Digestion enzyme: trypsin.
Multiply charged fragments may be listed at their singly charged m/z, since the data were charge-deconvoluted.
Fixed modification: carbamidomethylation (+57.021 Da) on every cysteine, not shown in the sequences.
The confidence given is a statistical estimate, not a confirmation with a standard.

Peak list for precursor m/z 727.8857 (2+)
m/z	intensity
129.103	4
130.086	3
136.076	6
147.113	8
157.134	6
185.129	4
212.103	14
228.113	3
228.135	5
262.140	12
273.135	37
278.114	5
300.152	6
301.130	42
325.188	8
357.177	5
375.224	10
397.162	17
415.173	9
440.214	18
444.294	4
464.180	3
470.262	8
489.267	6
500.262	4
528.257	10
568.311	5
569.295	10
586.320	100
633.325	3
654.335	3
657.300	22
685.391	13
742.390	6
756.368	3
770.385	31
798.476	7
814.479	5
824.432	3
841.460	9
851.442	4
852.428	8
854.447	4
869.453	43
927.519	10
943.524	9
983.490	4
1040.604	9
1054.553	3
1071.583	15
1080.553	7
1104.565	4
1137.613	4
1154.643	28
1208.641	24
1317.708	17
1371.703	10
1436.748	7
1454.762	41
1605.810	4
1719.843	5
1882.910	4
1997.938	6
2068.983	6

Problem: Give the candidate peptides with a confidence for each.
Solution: HYNLELVPNLDK
Reliability: 0.99

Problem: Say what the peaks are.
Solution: 147.113 y1, 262.140 y2, 375.224 y3, 489.267 y4, 586.320 y5, 685.391 y6, 798.476 y7, 927.519 y8, 1040.604 y9, 1154.643 y10, 1317.708 y11, 301.130 b2, 415.173 b3, 528.257 b4, 657.300 b5, 770.385 b6, 869.453 b7, 1080.553 b9, 129.103 y1-H2O, 130.086 y1-NH3, 568.311 y5-H2O, 569.295 y5-NH3, 1137.613 y10-NH3, 397.162 b3-H2O, 851.442 b7-H2O, 852.428 b7-NH3, 273.135 a2, 500.262 a4, 742.390 a6, 841.460 a7, 1454.762 p, 212.103 PN internal, 228.135 NL internal, 278.114 YN internal, 325.188 PNL internal, 357.177 NLE internal, 440.214 PNLD internal, 470.262 NLEL internal, 136.076 immonium Y